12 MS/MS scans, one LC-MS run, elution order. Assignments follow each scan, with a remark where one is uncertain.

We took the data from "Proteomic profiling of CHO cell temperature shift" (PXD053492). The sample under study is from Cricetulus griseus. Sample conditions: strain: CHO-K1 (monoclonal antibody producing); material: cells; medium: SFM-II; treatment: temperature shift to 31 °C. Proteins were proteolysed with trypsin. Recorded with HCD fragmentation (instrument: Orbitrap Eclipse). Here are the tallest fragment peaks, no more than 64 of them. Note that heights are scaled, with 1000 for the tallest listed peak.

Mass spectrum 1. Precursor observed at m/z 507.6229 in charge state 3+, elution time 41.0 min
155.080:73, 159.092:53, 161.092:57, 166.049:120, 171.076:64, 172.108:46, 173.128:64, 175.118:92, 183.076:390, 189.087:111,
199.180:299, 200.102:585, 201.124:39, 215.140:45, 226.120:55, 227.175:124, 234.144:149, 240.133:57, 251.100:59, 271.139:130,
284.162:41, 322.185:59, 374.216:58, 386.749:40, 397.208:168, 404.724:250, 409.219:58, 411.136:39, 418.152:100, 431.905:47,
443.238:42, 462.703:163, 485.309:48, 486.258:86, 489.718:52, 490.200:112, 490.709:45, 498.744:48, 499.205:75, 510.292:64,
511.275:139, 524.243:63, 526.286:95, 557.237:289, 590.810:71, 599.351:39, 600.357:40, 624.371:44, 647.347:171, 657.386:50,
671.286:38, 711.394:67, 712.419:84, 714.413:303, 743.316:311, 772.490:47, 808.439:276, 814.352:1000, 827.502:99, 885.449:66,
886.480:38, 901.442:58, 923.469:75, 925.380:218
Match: LILEKDPSIHQAR via the M+1 peak
Probability correct: 0.99
Cleavages seen: 9 of 12
Ion assignments:
175.12: y1
374.22: y3
511.28: y4
711.39: y6
808.44: y7
404.72: y7++
923.47: y8
526.29: y9++
590.81: y10++
647.35: y11++
227.18: b2
712.42: b6
199.18: a2
486.26: int(LEKD)

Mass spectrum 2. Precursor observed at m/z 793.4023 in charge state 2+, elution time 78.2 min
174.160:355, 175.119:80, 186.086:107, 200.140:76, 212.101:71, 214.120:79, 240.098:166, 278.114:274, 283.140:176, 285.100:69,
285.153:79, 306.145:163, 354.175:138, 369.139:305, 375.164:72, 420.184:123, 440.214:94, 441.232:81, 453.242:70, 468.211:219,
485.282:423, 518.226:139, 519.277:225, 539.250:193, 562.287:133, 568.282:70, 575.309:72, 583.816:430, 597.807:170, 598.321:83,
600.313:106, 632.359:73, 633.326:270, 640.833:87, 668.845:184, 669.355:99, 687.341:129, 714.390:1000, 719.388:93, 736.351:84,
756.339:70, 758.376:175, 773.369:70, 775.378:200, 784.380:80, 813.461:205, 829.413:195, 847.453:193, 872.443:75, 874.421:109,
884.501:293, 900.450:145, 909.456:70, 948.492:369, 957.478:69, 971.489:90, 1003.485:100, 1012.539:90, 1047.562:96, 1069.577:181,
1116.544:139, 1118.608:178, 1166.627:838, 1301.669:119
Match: AAYNPGQAVPWNAVK
Probability correct: 0.90
Error: -9.3 ppm; Cleavages seen: 7 of 14
Ion assignments:
714.39: y6
813.46: y7
884.50: y8
1012.54: y9
1069.58: y10
1166.63: y11
583.82: y11++
640.83: y12++
306.15: b3
420.18: b4
773.37: b8
872.44: b9
600.31: y5-NH3
575.31: y11-NH3++
756.34: b8-NH3
283.14: int(PGQ)
285.15: int(NAV)
354.18: int(PGQA)
375.16: int(YNP)
453.24: int(PGQAV)

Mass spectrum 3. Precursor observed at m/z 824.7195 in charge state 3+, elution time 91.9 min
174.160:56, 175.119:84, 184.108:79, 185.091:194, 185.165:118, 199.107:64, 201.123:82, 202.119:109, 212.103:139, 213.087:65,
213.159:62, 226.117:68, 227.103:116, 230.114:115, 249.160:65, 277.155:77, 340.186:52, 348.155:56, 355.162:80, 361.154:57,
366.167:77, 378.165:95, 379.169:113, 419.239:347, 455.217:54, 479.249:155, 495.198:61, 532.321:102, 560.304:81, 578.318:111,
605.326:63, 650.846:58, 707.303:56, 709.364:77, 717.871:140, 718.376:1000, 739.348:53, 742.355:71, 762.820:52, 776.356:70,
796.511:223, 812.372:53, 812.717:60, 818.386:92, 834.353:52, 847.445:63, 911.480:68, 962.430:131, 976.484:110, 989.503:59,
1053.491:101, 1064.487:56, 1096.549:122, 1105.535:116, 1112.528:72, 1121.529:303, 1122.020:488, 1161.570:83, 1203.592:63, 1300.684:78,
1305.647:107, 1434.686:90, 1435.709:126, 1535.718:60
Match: QTPQESQHTESLEEEWIPFR via the M+1 peak
Probability correct: 0.98
Cleavages seen: 11 of 19
Ion assignments:
175.12: y1
419.24: y3
532.32: y4
847.45: y6
976.48: y7
1105.54: y8
1305.65: y10
1434.69: y11
1535.72: y12
1121.53: y18++
230.11: b2
455.22: b4
1064.49: y17-NH3++
1112.53: y18-H2O++
212.10: b2-H2O
213.09: b2-NH3
202.12: a2
818.39: parent-H2O+++
355.16: int(PQE)

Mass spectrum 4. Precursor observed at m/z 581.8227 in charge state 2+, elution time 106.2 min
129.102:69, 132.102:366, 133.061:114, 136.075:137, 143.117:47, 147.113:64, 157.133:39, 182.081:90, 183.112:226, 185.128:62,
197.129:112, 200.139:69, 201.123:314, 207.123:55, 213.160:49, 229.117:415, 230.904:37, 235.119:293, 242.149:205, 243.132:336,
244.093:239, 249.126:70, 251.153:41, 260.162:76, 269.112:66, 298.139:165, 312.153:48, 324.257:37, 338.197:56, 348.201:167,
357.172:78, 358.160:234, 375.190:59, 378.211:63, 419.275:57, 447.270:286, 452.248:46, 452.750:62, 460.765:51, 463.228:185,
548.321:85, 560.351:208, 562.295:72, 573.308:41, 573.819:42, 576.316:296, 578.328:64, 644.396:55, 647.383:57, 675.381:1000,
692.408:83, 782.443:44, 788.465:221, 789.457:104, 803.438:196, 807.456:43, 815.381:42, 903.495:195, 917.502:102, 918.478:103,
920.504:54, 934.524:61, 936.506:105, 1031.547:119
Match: LDPHLVLDQL
Probability correct: 0.99
Error: -7.3 ppm; Cleavages seen: 7 of 9; Cleavage: one end was not made by the enzyme
Ion assignments:
132.10: y1
260.16: y2
375.19: y3
934.52: y8
229.12: b2
463.23: b4
576.32: b5
675.38: b6
338.20: b6++
788.47: b7
903.50: b8
452.25: b8++
1031.55: b9
242.15: y2-H2O
243.13: y2-NH3
357.17: y3-H2O
358.16: y3-NH3
917.50: y8-NH3
201.12: a2
548.32: a5
647.38: a6
573.31: parent-NH3++
207.12: int(PH-CO)
213.16: int(LV)
235.12: int(PH)
244.09: int(DQ)
348.20: int(PHL)
447.27: int(PHLV)
560.35: int(PHLVL)

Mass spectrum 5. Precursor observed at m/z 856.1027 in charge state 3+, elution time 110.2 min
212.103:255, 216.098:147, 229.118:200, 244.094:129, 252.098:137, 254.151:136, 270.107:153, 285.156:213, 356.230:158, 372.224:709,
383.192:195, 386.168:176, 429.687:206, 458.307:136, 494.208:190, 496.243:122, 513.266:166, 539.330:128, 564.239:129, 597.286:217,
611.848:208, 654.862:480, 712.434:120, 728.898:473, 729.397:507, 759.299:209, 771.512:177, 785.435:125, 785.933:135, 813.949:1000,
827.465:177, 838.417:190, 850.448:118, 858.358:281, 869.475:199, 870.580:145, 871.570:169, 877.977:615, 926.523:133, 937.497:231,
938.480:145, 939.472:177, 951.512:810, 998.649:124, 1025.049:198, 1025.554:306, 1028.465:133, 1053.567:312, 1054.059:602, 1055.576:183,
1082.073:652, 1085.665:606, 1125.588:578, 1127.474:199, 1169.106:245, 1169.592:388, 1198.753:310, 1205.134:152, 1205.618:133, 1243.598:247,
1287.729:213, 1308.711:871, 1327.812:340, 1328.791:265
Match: ASASSGGFFQGISFPEISTRPPLGR
Probability correct: 0.99
Error: -4.4 ppm; Cleavages seen: 12 of 24; Cleavage: one end was not made by the enzyme
Ion assignments:
539.33: y5
611.85: y11++
728.90: y13++
785.44: y14++
813.95: y15++
877.98: y16++
951.51: y17++
1025.05: y18++
1053.57: y19++
1082.07: y20++
1125.59: y21++
1169.11: y22++
869.48: y16-NH3++
212.10: b3-H2O
386.17: b5-H2O
729.40: y13++ M+1
785.93: y14++ M+1
1025.55: y18++ M+1

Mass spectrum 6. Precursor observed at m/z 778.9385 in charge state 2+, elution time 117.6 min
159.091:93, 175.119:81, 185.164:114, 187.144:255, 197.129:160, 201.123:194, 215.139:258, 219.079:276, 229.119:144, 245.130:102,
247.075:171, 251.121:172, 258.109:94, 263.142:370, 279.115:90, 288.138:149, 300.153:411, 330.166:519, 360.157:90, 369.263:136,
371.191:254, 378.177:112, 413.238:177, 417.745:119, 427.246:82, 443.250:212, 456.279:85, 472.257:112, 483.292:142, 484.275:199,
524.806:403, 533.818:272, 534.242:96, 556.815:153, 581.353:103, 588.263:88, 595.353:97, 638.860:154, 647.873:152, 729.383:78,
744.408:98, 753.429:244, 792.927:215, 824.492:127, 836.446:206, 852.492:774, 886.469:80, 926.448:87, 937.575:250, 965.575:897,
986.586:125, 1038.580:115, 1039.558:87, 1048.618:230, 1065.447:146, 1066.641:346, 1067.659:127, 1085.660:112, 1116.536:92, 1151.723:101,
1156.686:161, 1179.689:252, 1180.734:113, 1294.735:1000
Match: VRIPEGTVLTLDML
Probability correct: 0.99
Error: -1.2 ppm; Cleavages seen: 8 of 13; Cleavage: one end was not made by the enzyme
Ion assignments:
263.14: y2
369.26: b3
595.35: b5
753.43: b7
852.49: b8
965.58: b9
483.29: b9++
1066.64: b10
533.82: b10++
1179.69: b11
1294.74: b12
647.87: b12++
245.13: y2-H2O
360.16: y3-H2O
417.75: b8-H2O++
1048.62: b10-H2O
524.81: b10-H2O++
581.35: b11-H2O++
638.86: b12-H2O++
187.14: int(LT-CO)
197.13: int(LT-H2O)
201.12: int(TV)
215.14: int(LT)
219.08: int(DM-CO)
229.12: int(LD)
247.08: int(DM)
330.17: int(TLD)
443.25: int(LTLD)

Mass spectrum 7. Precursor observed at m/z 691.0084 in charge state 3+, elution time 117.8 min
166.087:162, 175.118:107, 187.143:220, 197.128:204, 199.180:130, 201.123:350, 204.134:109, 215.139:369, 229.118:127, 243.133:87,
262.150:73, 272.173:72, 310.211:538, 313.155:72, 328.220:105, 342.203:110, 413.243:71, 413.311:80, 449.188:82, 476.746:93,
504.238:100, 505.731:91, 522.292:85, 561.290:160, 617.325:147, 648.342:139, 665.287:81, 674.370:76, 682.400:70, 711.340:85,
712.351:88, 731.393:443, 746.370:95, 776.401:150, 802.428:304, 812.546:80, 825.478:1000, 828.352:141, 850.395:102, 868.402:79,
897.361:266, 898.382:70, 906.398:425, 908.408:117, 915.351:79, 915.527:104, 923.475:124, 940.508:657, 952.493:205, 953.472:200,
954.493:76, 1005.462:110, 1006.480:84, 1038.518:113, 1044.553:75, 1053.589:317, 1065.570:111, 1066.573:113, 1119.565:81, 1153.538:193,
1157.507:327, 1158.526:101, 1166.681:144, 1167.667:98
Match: FSHPEILQLVC[Carbamidomethyl]ELEAER via the M+1 peak
Probability correct: 0.65
Runners-up: FSHPEILQ[Deamidated]LVC[Carbamidomethyl]ELEAER - 0.25
Ion assignments under the best match:
175.12: y1
504.24: y4
617.33: y5
746.37: y6
906.40: y7
1005.46: y8
711.34: b6
952.49: b8
476.75: b8++
1065.57: b9
953.47: y16-NH3++
1066.57: b9 M+1

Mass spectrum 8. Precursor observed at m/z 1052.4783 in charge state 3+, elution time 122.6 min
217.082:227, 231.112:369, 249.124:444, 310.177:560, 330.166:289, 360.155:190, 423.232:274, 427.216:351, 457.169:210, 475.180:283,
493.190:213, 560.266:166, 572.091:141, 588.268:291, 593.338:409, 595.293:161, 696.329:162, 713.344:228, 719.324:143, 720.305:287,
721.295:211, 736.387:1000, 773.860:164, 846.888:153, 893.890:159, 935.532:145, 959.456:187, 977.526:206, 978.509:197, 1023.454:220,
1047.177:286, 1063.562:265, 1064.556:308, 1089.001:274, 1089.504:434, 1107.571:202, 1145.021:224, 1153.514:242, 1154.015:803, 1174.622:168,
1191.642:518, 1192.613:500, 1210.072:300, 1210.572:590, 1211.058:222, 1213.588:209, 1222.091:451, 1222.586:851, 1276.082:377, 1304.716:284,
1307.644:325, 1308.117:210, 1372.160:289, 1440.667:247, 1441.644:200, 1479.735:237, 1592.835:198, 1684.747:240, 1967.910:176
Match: EFTDLMIEMEDQTN[Deamidated]DVHEAGIPTLDYK
Probability correct: 0.45
Runners-up: EFTDLMIEMEDQ[Deamidated]TNDVHEAGIPTLDYK - 0.20; EFTDLMIEMEDQTNDVHEAGIPTLDYK via the M+1 peak - 0.10
Ion assignments under the best match:
310.18: y2
736.39: y6
977.53: y9
1023.45: y18++
1089.00: y19++
1153.51: y20++
1210.07: y21++
493.19: b4
360.16: b3-H2O
475.18: b4-H2O
588.27: b5-H2O
249.12: a2
330.17: int(TDL)
427.22: int(PTLD)
1089.50: y19++ M+1
1210.57: y21++ M+1

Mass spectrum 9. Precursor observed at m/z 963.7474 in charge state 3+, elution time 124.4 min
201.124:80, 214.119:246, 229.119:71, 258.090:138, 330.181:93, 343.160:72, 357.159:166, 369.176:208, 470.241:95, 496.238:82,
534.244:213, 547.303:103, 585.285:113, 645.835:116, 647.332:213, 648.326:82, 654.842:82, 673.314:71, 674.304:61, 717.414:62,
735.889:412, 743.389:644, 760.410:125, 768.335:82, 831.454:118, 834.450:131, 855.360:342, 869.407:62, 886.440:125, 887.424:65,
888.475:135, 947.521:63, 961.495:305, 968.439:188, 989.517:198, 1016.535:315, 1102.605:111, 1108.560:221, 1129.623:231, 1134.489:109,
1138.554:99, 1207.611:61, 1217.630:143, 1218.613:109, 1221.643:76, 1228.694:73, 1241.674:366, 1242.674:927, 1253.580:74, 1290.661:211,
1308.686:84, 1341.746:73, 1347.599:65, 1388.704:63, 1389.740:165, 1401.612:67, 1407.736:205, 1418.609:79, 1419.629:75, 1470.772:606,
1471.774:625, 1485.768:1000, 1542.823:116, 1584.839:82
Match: NVESQWQEFDMNQDGLISWDEYR
Probability correct: 0.90
Error: -5.0 ppm; Cleavages seen: 7 of 22; Cleavage: one end was not made by the enzyme
Ion assignments:
768.34: y5
855.36: y6
968.44: y7
1138.55: y9
1253.58: y10
214.12: b2
343.16: b3

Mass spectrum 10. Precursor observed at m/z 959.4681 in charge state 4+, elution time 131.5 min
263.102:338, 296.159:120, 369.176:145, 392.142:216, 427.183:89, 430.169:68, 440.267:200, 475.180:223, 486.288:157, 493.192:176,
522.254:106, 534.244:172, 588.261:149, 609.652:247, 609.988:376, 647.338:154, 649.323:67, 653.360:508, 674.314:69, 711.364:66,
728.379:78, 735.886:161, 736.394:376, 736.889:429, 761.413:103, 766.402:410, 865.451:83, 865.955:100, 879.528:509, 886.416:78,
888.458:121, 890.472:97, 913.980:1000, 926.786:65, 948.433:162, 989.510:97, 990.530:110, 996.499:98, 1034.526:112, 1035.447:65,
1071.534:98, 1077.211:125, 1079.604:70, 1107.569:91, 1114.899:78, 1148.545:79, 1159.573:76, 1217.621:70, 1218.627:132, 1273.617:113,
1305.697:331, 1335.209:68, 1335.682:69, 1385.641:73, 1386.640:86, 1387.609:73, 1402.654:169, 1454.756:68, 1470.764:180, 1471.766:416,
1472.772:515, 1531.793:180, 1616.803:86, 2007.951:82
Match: DFETLENWMLQ[Deamidated]TLKEEPPTPEPEAEPPKAPELK
Probability correct: 0.40
Runners-up: DFETLENWMLQTLKEEPPTPEPEAEPPKAPELK via the M+1 peak - 0.35; DFETLEN[Deamidated]WMLQTLKEEPPTPEPEAEPPKAPELK - 0.05
Ion assignments under the best match:
486.29: y4
879.53: y8
440.27: y8++
1079.60: y10
1305.70: y12
653.36: y12++
1531.79: y14
766.40: y14++
865.45: y16++
913.98: y17++
609.65: y17+++
1335.21: y24++
890.47: y24+++
1077.21: y28+++
1114.90: y29+++
263.10: b2
392.14: b3
493.19: b4
1035.45: b8
1034.53: y19-NH3++
475.18: b4-H2O
588.26: b5-H2O
296.16: int(PPT)
427.18: int(EPEA)
430.17: int(ENW)
522.25: int(PPTPE)
609.99: y17+++ M+1
865.96: y16++ M+1

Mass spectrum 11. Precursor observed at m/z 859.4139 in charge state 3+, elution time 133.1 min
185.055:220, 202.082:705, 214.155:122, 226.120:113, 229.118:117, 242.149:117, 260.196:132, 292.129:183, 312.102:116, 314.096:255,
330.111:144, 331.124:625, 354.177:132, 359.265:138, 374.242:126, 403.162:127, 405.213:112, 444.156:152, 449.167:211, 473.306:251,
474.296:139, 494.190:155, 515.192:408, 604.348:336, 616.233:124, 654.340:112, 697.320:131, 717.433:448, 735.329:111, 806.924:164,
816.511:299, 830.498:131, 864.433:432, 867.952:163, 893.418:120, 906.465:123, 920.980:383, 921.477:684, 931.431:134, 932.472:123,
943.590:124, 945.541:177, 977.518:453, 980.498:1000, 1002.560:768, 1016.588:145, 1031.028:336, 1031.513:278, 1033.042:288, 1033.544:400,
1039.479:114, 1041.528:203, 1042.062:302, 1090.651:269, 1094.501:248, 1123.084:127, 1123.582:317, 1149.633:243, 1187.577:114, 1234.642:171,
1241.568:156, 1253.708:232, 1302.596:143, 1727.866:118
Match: unknown

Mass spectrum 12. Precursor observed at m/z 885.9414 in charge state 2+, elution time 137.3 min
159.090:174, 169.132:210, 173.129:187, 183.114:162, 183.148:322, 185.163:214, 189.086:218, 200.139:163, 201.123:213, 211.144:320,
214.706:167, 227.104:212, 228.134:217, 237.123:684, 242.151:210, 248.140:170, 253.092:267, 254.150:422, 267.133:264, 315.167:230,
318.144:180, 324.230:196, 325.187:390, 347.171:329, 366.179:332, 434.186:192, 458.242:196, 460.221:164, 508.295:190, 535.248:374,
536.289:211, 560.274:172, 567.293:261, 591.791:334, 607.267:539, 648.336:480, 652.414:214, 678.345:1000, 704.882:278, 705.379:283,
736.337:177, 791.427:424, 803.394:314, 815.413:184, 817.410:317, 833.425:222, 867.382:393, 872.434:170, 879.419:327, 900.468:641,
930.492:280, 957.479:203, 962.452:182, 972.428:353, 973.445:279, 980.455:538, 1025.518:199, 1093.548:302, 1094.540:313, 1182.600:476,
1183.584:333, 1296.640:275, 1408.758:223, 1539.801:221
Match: LAM[Oxidation]QEFMILPVGASTF
Probability correct: 0.90
Error: -2.8 ppm; Cleavages seen: 6 of 15; Cleavage: one end was not made by the enzyme
Ion assignments:
267.13: y2
678.35: y7
791.43: y8
460.22: b4
736.34: b6
867.38: b7
980.46: b8
1093.55: b9
962.45: b8-H2O
228.13: int(VGA)
254.15: int(PVG)
315.17: int(VGAS)
324.23: int(ILP)
325.19: int(PVGA)